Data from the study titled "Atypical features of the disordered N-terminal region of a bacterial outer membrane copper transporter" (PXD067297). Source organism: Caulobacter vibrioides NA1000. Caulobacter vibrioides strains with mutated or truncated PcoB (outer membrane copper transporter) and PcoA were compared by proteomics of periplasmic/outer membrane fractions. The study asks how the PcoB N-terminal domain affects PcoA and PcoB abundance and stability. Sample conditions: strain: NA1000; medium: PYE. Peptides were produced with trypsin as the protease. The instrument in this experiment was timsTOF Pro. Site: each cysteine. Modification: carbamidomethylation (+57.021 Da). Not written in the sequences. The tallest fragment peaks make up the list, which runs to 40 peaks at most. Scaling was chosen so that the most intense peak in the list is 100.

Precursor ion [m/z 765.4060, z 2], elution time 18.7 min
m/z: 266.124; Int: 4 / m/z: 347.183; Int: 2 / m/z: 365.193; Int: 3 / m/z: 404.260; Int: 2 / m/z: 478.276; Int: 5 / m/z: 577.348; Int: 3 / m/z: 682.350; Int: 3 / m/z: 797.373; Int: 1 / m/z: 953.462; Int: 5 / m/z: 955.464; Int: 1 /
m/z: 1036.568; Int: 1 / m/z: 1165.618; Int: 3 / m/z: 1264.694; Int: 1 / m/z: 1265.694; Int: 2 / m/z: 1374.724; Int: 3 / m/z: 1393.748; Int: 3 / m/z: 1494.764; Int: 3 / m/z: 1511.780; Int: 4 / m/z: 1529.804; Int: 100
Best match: HQVLVGVDYDKTR (confident)
Monoisotopic mass: 1528.7998 Da
Precursor mass error: -1.5 ppm
Intensity explained: 91%
Cleavages seen: 7 of 12
Order not fixed by the main ion series: H1-Q2, G6-V7, Y9-D10, K11-R13
Identified fragments:
404.26 → y3
682.35 → y5
797.37 → y6
953.46 → y8
1165.62 → y10
1264.69 → y11
266.12 → b2
365.19 → b3
478.28 → b4
577.35 → b5
1374.72 → y12-H2O
347.18 → b3-H2O
1529.80 → p
1265.69 → y11 isotope